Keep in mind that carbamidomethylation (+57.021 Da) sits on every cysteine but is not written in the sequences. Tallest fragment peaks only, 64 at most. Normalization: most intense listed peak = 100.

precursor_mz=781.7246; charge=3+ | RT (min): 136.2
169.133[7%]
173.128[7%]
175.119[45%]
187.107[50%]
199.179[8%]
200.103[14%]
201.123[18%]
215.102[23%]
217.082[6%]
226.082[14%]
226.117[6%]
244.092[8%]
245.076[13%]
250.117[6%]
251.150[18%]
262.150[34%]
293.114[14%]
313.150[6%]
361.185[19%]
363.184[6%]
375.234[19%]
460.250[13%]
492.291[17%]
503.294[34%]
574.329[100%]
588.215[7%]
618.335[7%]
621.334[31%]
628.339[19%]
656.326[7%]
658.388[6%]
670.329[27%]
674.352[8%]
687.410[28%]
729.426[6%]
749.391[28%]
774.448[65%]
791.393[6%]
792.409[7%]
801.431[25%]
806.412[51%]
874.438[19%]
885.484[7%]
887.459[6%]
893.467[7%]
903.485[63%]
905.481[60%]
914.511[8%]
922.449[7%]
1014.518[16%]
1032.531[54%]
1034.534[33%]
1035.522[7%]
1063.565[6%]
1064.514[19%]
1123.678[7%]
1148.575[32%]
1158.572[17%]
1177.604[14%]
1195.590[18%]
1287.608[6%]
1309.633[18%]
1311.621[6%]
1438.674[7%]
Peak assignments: 574.329 (y5), 774.448 (y7), 903.485 (y8), 905.481 (b8), 1032.531 (y9), 806.412 (b7), 175.119 (y1), 262.150 (y2), 503.294 (y4), 1034.534 (b9), 1148.575 (b10), 621.334 (b5), 749.391 (b6), 687.410 (y6), 375.234 (y3), 251.150 (b2), 1309.633 (y11), 201.123 (internal SI), 1195.590 (y10), 492.291 (b4), 1014.518 (y9-H2O), 293.114 (internal YE), 226.082 (internal EN-H2O), 200.103 (internal AQ), 244.092 (internal EN), 885.484 (y8-H2O), 656.326 (b11++), 1438.674 (y12), 173.128 (internal SI-CO), 1311.621 (b11), 217.082 (internal ES)
Peptide: HLQLEQGVENYEESIAQLSR
P(correct): 99%
Modified residues: none
Calculated monoisotopic mass: 2342.1503 Da
Error: +0.7 ppm
Explained intensity: 69%
Bond coverage: 17 of 19
From protein: Spectrin beta chain (Sptbn4, Q8VIE5)
Position in protein: 1659-1678
Taxon: Mus musculus
Order not fixed by the main ion series: H1-L2, Q3-L4

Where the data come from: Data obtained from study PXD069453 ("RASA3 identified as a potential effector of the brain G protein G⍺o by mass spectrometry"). The sample comes from Mus musculus. The study asks whether activated Gαo directly binds effector proteins in the brain. Gαo complexes were immunopurified from mouse brain lysates pretreated with GDP or GTPγS, with control IgG immunoprecipitations as negative controls, in triplicate, and analysed by LC-MS/MS to find proteins enriched with active Gαo. Sample details: material: whole brain lysate immunoprecipitate; treatment: anti-Gαo IP, GDP; dose: 100 µM nucleotide; extract: gel plug in-gel tryptic digest. Digested with trypsin. Source instrument: Q Exactive Plus.